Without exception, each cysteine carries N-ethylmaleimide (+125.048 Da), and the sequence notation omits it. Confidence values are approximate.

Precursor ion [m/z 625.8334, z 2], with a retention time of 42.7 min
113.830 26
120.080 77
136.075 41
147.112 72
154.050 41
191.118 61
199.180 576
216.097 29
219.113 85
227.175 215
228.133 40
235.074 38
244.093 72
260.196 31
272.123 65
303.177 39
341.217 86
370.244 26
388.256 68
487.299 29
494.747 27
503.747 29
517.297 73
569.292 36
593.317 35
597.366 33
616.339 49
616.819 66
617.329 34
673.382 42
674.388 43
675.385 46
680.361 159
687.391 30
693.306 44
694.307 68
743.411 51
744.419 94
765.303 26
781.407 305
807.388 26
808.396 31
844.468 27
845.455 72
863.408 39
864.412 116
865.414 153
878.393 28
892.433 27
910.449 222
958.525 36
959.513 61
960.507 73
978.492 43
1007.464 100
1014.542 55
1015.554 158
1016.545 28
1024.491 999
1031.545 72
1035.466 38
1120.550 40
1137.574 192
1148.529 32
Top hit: ILNETYEQIK
Confidence: 0.99
Modified residues: none | Molecular formula: C56H91N13O19 | Monoisotopic mass: 1249.6554 Da | Precursor mass error: -2.5 ppm | Explained intensity: 61% | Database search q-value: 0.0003
What each peak is: [(136.075, "immonium Y"), (147.112, "y1"), (199.180, "a2"), (216.097, "NE-CO internal"), (227.175, "b2"), (228.133, "LN internal"), (244.093, "NE internal"), (260.196, "y2"), (341.217, "b3"), (370.244, "y3-H2O"), (388.256, "y3"), (503.747, "y8-H2O^2"), (517.297, "y4"), (569.292, "y9^2"), (680.361, "y5"), (781.407, "y6"), (863.408, "b7"), (892.433, "y7-H2O"), (910.449, "y7"), (1007.464, "y8-NH3"), (1024.491, "y8"), (1120.550, "y9-NH3"), (1137.574, "y9")]

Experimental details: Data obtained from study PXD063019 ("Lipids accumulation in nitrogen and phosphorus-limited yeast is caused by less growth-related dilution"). Organisms in this study: Yarrowia lipolytica and Rhodotorula toruloides. Sample conditions: strain: IFO0880; material: cells; method: label-free data-dependent acquisition, Orbitrap Fusion Lumos. Digestion: trypsin. Which fragmentation method? HCD.